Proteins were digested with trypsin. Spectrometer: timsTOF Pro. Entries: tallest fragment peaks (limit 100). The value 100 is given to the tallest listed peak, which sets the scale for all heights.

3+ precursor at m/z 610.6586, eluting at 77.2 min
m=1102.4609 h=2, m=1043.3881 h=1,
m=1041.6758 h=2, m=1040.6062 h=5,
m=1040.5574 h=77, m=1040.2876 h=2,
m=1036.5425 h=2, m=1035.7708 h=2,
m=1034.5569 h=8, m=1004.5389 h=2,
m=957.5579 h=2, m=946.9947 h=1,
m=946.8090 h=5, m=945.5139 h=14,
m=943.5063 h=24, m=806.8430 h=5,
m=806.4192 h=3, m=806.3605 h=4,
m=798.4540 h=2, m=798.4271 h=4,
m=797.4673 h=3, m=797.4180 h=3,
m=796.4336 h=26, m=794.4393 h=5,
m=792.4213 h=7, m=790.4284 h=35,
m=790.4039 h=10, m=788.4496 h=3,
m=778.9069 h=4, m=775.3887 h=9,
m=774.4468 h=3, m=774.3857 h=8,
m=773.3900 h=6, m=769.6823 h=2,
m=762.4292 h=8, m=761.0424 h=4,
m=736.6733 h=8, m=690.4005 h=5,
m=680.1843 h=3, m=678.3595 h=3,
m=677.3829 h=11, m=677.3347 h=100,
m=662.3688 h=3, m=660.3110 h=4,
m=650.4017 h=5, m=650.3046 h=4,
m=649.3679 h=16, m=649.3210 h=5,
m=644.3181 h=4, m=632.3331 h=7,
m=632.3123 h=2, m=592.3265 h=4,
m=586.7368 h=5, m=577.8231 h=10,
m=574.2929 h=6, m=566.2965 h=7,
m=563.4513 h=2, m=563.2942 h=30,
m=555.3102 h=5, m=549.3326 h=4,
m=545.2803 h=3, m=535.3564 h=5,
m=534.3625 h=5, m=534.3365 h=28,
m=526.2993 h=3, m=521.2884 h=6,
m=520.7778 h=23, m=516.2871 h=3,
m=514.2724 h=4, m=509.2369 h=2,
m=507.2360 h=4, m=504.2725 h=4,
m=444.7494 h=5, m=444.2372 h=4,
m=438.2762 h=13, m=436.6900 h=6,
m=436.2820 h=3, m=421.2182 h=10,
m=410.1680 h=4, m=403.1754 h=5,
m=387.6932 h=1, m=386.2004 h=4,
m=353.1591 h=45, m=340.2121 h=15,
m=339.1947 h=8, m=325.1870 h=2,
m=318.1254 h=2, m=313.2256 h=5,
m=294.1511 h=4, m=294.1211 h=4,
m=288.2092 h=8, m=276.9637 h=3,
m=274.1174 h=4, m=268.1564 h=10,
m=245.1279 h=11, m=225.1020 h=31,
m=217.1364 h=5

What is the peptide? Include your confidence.
SHQPINIPFFDVFLR (0.99)

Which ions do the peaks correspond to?
534.3365,y(4)
649.3679,y(5)
325.1870,y(5) 2+
796.4336,y(6)
943.5063,y(7)
1040.5574,y(8)
520.7778,y(8) 2+
225.1020,b(2)
353.1591,b(3)
563.2942,b(5)
677.3347,b(6)
790.4284,b(7)
444.2372,b(8) 2+
1034.5569,b(9)
632.3331,y(5)-NH3
794.4393,y(13)-H2O 2+
545.2803,b(5)-H2O
660.3110,b(6)-NH3
773.3900,b(7)-NH3
762.4292,a(7)
245.1279,internal PF
410.1680,internal FFD
509.2369,internal FFDV

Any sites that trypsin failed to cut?
None present.

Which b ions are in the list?
b2, b3, b5, b6, b7, b8 and b9.

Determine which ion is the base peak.
The annotation at m/z 677.3347 is b(6), which stands for the first 6 residues (SHQPIN), charge 1+.